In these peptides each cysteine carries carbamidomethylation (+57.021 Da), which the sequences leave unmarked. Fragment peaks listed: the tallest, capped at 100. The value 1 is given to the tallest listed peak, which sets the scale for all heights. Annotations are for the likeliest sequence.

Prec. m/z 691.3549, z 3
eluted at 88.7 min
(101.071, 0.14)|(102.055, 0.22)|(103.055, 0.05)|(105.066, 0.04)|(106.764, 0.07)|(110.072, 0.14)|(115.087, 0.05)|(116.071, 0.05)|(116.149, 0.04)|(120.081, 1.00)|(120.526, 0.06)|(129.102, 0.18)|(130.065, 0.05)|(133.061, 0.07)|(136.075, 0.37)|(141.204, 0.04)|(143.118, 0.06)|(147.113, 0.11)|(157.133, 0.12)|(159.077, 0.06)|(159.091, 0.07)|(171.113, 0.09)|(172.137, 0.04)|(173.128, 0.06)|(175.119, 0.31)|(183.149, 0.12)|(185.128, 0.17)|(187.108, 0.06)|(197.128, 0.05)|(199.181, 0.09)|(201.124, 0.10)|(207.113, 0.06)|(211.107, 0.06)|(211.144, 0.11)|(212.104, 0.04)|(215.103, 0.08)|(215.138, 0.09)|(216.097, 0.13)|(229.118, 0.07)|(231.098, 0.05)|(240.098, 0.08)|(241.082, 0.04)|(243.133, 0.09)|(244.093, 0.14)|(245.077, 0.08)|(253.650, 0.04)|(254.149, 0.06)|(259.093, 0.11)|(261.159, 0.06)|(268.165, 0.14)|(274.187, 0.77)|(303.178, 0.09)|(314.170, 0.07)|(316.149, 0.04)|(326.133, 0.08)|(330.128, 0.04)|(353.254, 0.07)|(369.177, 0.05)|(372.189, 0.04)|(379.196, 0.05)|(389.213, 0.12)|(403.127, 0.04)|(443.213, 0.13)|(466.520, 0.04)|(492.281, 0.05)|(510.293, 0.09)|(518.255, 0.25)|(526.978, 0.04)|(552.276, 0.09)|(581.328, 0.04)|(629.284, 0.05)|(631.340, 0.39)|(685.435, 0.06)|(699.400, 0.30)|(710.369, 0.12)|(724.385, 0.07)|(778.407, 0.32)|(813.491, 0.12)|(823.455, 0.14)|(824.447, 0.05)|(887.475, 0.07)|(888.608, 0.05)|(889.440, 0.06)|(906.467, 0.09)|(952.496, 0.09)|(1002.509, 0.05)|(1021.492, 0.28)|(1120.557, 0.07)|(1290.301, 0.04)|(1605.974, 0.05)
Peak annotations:
mz,ion
175.119,y1
274.187,y2
389.213,y3
518.255,y4
631.340,y5
778.407,y6
906.467,y7
1021.492,y8
1120.557,y9
185.128,b2
314.170,b3
443.213,b4
710.369,b7
823.455,b8
952.496,b9
372.189,y3-NH3
889.440,y7-NH3
552.276,y9-NH3^2+
157.133,a2
143.118,internal LG-CO
171.113,internal LG
183.149,internal PL-CO
187.108,internal VD-CO
201.124,internal EV-CO
211.107,internal EV-H2O
211.144,internal PL
215.103,internal VD
215.138,internal LE-CO
216.097,internal DQ-CO
229.118,internal EV
231.098,internal EE-CO
241.082,internal EE-H2O
243.133,internal LE
244.093,internal DQ
245.077,internal ED
259.093,internal EE
261.159,internal FL
268.165,internal PLG
330.128,internal AEE
510.293,internal PLGLE
101.071,immonium Q
102.055,immonium E
120.081,immonium F
Possible identities: {"LAEEPLGLEVDQFLEDVR": "99%"}
Modifications: none | Calculated monoisotopic mass: 2071.0474 Da | Share of listed intensity explained: 66% | Protein's organism: Mus musculus | Residues whose order the peaks leave open: L1-A2, P5-G7

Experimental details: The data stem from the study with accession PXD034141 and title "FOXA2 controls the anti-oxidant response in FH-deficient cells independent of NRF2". The biological material was derived from Mus musculus. Sample details: strain: Fh1-/- clone 1 cell line; material: cells; genotype: Fh1 knockout; time: 48 hours culture; extract: RIME immunoprecipitation, on-bead tryptic digest. Protein digestion was performed with trypsin. Precursors were fragmented using HCD; instrument: Q Exactive HF.